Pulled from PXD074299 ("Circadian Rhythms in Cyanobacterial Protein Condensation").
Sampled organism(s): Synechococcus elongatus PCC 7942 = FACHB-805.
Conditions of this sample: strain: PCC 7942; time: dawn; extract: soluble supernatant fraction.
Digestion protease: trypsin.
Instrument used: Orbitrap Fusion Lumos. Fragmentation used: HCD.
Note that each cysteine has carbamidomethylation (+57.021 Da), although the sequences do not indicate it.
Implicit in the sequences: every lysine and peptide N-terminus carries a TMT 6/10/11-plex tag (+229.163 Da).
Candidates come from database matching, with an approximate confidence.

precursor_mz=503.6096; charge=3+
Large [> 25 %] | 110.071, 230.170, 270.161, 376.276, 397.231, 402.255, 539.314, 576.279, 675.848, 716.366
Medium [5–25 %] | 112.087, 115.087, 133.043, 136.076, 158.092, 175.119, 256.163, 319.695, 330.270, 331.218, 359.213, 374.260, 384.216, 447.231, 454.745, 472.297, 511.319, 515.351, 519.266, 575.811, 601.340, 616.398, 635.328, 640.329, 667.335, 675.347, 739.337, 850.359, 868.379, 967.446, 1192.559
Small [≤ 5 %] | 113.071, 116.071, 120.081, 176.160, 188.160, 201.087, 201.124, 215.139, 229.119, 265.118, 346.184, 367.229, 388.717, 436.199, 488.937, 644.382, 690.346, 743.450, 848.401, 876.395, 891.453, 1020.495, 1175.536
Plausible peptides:
- EIEDCTRK	99%
Theoretical neutral mass: 1507.8070 Da
Backbone bonds with an ion: 6 of 7
Precursor neutral mass: 1507.807 Da
Assignments: 112.087 Imm-R-NH3 | 133.043 Imm-C(cam) | 230.170 tag ion | 331.218 a1 | 359.213 b1 | 376.276 y1 | 388.717 y4-NH3++ | 397.231 y4++ | 454.745 y5++ | 472.297 b2 | 515.351 y2-NH3 | 519.266 y6++ | 575.811 y7++ | 601.340 b3 | 616.398 y3-NH3 | 716.366 b4 | 848.401 a5 | 876.395 b5 | 891.453 y5-NH3 | 1020.495 y6-NH3